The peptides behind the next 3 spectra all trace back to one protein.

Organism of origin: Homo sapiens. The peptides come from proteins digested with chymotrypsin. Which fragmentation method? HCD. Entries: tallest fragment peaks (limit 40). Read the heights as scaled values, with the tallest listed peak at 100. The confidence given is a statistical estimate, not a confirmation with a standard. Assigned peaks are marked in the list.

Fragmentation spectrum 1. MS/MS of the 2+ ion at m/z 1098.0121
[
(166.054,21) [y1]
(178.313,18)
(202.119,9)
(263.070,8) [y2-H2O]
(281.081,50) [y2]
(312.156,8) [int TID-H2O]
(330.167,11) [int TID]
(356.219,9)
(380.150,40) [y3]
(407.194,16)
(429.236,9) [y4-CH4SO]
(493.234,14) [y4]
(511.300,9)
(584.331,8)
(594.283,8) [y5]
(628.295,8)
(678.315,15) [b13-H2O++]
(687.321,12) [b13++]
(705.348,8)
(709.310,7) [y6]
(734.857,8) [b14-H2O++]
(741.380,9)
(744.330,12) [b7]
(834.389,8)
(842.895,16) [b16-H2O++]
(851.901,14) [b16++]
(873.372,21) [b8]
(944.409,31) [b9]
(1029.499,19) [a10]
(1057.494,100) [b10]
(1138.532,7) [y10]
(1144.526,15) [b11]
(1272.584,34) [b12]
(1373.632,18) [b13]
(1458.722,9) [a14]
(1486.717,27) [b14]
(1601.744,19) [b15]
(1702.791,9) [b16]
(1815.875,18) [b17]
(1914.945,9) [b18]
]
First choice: GQSRDAEEAISQTIDTIVDM(+15.99), probability 99%

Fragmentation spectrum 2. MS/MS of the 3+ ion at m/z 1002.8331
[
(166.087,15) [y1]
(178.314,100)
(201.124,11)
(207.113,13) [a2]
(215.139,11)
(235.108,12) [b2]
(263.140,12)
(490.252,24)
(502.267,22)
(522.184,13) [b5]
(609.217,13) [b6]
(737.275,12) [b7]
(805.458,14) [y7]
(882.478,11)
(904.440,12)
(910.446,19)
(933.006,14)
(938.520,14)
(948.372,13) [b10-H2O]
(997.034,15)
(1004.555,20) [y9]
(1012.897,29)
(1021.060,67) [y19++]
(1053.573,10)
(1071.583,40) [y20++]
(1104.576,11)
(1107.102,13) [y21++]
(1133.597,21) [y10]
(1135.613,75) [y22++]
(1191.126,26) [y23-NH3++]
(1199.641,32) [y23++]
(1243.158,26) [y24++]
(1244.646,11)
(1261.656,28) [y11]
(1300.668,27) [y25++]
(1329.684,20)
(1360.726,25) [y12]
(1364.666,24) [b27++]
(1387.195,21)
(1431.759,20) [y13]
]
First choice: FSDGN(+0.98)SQGATPAAIEKAVQEAQRAGIEIF, probability 95%

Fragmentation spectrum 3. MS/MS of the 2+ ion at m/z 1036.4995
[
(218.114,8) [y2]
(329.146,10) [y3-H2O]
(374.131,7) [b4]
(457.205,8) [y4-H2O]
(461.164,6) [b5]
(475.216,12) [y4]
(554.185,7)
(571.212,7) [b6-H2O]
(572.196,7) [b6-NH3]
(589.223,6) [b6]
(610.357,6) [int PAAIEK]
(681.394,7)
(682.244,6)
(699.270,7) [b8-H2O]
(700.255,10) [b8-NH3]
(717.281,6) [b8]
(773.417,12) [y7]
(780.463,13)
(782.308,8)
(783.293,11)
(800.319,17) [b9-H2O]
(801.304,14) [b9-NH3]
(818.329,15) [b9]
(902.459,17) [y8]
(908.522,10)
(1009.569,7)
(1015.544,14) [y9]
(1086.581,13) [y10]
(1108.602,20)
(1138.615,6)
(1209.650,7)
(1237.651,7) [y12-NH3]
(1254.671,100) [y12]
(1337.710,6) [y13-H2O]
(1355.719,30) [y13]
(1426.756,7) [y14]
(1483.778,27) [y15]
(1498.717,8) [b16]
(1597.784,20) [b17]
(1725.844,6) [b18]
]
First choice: SDGNSQGATPAAIEKAVQEAQ, probability 99%

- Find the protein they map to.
  Collagen alpha-1(VI) chain (COL6A1, P12109).

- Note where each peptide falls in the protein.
  GQSRDAEEAISQTIDTIVDM (219-238), FSDGNSQGATPAAIEKAVQEAQRAGIEIF (942-970), SDGNSQGATPAAIEKAVQEAQ (943-963).

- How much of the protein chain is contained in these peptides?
  Covered: 49 of 1028 residues = 5%.